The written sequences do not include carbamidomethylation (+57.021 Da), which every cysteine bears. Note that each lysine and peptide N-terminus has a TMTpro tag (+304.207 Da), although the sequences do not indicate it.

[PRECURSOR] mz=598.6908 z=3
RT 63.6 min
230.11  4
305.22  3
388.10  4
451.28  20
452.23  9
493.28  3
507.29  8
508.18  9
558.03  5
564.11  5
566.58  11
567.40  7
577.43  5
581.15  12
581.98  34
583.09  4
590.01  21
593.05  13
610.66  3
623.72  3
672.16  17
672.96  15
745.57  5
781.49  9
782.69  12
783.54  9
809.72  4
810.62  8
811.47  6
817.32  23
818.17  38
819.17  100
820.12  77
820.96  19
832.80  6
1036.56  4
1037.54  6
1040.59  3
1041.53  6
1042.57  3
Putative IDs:
1. FKETNDK, fairly high
PTMs: only the fixed ones
Matched intensity: 15%
Cleavages seen: 5 of 6
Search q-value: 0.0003
From protein: Protein Red (IK, Q13123)
Location: 519-525
Precursor neutral mass: 1793.051 Da
Stretches of unproven order: K2-E3
Marked peaks: 451.28 = y1, 507.29 = b3++, 558.03 = b4++, 566.58 = y2, 593.05 = prec-H2O+++, 672.16 = y6++, 781.49 = y4

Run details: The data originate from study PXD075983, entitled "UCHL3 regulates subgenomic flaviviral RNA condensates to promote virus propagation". Organism(s): Homo sapiens. Biotin-labelled proteins captured on streptavidin magnetic beads, eluted by boiling, digested, TMT labelled, peptides fractionated; LC-MS/MS on Q Exactive Orbitrap. Recorded for this sample: strain: HEK293; material: streptavidin pulldown of cell lysate; extract: biotinylated proteins (BASU proximity labelling, streptavidin enrichment); mixed conditions: ZIKV sfRNA-BoxB or control RNA motif, Zika virus or mock infection. The sample was digested using trypsin. Precursors were fragmented using CID; instrument: Q Exactive HF. MS2 resolution: low (0.5 m/z tolerance).